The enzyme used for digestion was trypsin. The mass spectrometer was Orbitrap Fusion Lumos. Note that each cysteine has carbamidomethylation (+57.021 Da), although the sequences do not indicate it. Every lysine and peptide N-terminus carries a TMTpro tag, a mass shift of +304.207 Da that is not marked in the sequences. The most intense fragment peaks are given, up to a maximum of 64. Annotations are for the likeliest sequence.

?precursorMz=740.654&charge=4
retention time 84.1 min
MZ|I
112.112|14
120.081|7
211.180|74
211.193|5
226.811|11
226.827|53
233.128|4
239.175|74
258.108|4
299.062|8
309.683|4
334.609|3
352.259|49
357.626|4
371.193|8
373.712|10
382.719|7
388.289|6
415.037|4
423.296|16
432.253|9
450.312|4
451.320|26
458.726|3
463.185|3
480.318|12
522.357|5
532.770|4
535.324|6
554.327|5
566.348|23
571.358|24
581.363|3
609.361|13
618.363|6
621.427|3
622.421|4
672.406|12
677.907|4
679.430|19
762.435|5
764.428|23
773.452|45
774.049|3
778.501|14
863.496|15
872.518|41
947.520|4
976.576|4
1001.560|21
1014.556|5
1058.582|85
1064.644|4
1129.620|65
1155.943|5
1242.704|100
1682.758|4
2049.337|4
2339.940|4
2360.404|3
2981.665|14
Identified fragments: y1 +K at 451.320 | y2 +D at 566.348 | y3 +I at 679.430 | y4 +V at 778.501 | b2 +MV at 535.324 | b4 +TQ at 764.428 | b5 +V at 863.496 | b6 +I at 976.576 | b3-H2O at 618.363
Best candidate: MVTQVISTVNDPYSDQVVIDK
Reliability: 0.90
Elemental formula: C118[13C]14H217N27[15N]4O42S
Theoretical neutral mass: 2958.5869 Da
Share of listed intensity explained: 13%
Measured neutral mass: 2958.587 Da
Residues the ladder does not order: M1-V2, T3-Q4, S7-V17